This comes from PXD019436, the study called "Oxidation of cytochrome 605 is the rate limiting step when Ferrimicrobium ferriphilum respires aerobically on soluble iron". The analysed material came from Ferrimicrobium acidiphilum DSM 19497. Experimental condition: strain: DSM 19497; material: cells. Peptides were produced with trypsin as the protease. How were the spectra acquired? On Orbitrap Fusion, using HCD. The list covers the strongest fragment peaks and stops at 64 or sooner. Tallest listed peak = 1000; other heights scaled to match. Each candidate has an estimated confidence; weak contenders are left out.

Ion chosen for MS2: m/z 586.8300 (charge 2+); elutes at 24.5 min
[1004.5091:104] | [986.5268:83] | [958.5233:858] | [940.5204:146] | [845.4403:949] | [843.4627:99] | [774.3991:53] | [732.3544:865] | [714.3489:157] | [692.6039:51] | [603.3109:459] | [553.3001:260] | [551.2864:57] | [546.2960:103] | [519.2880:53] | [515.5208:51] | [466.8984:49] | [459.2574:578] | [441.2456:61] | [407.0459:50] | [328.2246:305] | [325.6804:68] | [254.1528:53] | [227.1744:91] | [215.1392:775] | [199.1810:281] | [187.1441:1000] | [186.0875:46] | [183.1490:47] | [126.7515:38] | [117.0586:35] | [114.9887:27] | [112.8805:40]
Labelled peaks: a(2) 187.14, internal II-28 199.18, b(2) 215.14, internal II 227.17, b(3) 328.22, y(5)-18 441.25, y(5) 459.26, y(7) 603.31, y(8)-18 714.35, y(8) 732.35, y(9) 845.44, y(10)-18 940.52, y(10) 958.52
Leading candidate: TIIIEGSPGTGK
Chance of being right: 0.99
Formula: C51H89N13O18 | Error: +0.5 ppm | Share of listed intensity explained: 83% | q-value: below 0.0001 | Protein: Helicase IV (helD, A0A0D8FYP0) | Protein positions: 215-226 | Taxon: Ferrimicrobium acidiphilum | Order taken from the database: T1-I2, G6-S7, P8-K12